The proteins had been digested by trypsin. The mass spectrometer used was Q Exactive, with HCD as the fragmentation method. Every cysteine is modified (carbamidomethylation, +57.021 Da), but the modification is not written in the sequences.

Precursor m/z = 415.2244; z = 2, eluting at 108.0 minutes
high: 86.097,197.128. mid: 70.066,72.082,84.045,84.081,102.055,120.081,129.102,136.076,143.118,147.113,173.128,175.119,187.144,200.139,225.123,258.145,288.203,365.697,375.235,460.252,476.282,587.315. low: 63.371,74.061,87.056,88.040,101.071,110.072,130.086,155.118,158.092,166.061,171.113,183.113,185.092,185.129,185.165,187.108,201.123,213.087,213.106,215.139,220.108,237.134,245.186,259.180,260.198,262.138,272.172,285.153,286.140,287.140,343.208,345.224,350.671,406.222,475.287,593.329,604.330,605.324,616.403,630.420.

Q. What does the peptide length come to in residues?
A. A total of 7 residues.

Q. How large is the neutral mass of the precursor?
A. Applying (m/z − 1.00728) × 2 yields 828.434 Da.

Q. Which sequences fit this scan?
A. [Gln->pyro-Glu]-QLETSIR (very strong)

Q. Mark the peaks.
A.
74.06: Imm-T
84.05: a1
86.10: Imm-L/I
101.07: Imm-Q
102.06: Imm-E
158.09: y1-NH3
175.12: y1
197.13: a2
225.12: b2
288.20: y2
375.24: y3
406.22: p-H2O(2+)
476.28: y4
587.32: y5-H2O
605.32: y5

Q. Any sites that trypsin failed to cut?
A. It has none.

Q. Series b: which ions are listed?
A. b2.